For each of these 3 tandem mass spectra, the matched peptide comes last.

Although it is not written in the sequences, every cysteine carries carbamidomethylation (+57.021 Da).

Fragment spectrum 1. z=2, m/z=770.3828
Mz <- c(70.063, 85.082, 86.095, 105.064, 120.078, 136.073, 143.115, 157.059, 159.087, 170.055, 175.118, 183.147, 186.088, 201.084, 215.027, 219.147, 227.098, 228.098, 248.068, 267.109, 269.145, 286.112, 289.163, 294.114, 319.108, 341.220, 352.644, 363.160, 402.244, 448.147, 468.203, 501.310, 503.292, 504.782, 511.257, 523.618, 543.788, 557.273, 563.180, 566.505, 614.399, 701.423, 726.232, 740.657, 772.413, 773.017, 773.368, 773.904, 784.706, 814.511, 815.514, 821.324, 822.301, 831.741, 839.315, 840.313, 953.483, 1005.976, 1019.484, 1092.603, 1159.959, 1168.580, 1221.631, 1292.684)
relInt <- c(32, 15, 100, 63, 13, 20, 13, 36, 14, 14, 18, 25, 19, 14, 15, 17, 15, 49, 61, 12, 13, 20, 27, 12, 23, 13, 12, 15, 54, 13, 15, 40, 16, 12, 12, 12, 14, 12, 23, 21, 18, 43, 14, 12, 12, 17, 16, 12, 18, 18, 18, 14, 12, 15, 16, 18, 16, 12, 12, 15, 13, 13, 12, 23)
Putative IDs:
* SCAEDYLSLVLNR - 0.99
Modified residues: only the fixed ones; Bonds covered: 11 of 12; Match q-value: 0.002
Peak labels: 86.095 imm L/I; 136.073 imm Y; 175.118 y1; 201.084 int(AE); 248.068 b2; 289.163 y2; 319.108 b3; 402.244 y3; 448.147 b4; 501.310 y4; 563.180 b5; 614.399 y5; 701.423 y6; 726.232 b6; 814.511 y7; 815.514 y7 iso1; 821.324 b7-H2O; 839.315 b7; 1092.603 y9; 1221.631 y10; 1292.684 y11

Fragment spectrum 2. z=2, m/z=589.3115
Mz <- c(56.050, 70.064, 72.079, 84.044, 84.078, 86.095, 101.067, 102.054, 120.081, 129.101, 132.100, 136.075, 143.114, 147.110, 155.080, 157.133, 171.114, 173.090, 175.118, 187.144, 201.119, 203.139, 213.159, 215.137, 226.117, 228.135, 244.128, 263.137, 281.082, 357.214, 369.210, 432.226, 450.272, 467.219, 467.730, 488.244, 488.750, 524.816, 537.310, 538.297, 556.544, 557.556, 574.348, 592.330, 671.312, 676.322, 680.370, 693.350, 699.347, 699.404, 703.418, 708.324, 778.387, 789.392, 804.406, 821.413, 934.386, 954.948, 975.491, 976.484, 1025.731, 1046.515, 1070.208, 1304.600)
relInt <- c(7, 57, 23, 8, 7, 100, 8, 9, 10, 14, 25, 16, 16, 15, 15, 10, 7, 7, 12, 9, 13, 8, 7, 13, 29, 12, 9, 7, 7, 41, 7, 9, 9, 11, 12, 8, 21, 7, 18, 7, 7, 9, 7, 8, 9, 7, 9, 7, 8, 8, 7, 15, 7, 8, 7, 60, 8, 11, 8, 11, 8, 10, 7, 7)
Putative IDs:
* AVGHLDDLPGAL - 0.98
Modified residues: none; Bonds covered: 6 of 11; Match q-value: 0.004
Peak labels: 70.064 imm P; 72.079 imm V; 86.095 imm L/I; 132.100 y1; 155.080 int(PG); 171.114 b2; 203.139 y2; 226.117 int(PGA); 228.135 b3; 357.214 y4; 488.244 b10 2+; 708.324 b7; 821.413 b8; 975.491 b10; 1046.515 b11

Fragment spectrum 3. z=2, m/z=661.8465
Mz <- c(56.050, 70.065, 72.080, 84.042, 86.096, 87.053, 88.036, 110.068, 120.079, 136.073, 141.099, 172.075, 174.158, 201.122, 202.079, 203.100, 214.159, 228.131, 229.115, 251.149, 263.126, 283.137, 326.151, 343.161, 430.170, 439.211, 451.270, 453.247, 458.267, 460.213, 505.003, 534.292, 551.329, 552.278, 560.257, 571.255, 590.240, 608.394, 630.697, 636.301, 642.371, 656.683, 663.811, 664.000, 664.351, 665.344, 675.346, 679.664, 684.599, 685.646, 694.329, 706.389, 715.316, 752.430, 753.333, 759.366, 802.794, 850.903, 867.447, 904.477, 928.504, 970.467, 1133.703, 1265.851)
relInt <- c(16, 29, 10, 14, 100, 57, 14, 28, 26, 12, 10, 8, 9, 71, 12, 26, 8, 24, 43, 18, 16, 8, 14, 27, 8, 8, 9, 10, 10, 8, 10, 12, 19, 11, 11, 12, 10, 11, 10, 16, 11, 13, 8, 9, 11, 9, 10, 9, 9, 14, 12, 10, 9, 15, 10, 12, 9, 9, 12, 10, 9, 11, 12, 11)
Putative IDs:
* DLNLDVSIHLPS - 0.99
Modified residues: none; Bonds covered: 6 of 11; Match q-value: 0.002
Peak labels: 70.065 imm P; 72.080 imm V; 86.096 imm L/I; 87.053 imm N; 110.068 imm H; 201.122 a2; 203.100 y2; 229.115 b2; 343.161 b3; 439.211 b4-NH3; 453.247 y4; 552.278 b10-NH3 2+; 752.430 y7; 867.447 y8

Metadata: Origin (species): Sus scrofa domesticus. The digest was prepared with trypsin. Fragmentation: CID.